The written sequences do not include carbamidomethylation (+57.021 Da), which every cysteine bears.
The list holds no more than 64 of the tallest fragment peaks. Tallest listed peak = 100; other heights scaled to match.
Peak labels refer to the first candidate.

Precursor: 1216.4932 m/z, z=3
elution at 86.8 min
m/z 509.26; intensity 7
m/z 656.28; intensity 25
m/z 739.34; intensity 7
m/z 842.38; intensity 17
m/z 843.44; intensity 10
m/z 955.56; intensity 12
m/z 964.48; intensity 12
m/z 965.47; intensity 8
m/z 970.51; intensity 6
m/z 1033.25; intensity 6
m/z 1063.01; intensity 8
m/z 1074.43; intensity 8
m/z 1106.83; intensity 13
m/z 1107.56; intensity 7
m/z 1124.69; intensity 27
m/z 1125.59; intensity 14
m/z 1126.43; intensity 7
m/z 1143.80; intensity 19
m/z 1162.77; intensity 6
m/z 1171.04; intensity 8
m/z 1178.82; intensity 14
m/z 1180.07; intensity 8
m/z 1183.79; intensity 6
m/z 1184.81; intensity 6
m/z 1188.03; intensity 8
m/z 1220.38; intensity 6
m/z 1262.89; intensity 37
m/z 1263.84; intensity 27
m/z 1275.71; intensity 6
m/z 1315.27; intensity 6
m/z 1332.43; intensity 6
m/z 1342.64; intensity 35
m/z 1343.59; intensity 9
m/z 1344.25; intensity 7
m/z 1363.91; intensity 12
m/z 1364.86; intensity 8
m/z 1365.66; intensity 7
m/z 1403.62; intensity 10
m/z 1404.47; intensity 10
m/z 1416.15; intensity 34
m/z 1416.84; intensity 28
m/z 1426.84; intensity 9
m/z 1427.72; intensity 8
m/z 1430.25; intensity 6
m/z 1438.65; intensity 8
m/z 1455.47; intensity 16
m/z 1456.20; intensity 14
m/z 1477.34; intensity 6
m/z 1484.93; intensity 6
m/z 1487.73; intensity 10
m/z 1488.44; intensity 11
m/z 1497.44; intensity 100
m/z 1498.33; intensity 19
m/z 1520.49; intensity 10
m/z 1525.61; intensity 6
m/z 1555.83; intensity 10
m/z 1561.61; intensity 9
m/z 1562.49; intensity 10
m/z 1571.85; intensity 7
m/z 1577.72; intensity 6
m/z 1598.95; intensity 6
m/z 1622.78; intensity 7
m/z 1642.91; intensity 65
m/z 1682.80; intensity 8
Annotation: y22++ = 1262.89; y23++ = 1342.64; b12 = 1124.69; y5 = 656.28; y7 = 842.38; y26++ = 1455.47; y20++ = 1178.82; b12 iso1 = 1125.59; b11 = 964.48; y8 = 955.56; y7 iso1 = 843.44; b27++ = 1403.62; b29-H2O++ = 1487.73; y25++ = 1426.84; y18++ = 1063.01; b21++ = 1074.43; b11 iso1 = 965.47; y4 = 509.26; b17 = 1622.78; b8 = 739.34
Potential peptides:
1. PGTPGEAEGPACPAACVCSYDDDADELSVFCSSR, strong
Modified residues: only the fixed ones; Precursor mass error: -0.4 ppm; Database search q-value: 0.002; Protein: Insulin-like growth factor-binding protein complex acid labile subunit (IGFALS, P35858); Location: 30-63; Protein's organism: Homo sapiens; Measured neutral mass: 3646.458 Da; Specificity: one end was not made by the enzyme

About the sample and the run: The sample was taken from Homo sapiens. The sample: material: blood plasma, immunodepleted of 14 abundant proteins. The digestion used trypsin. Fragmentation was carried out by CID, with LTQ Orbitrap Elite as the instrument. Expect fragment mass errors of up to 0.5 m/z.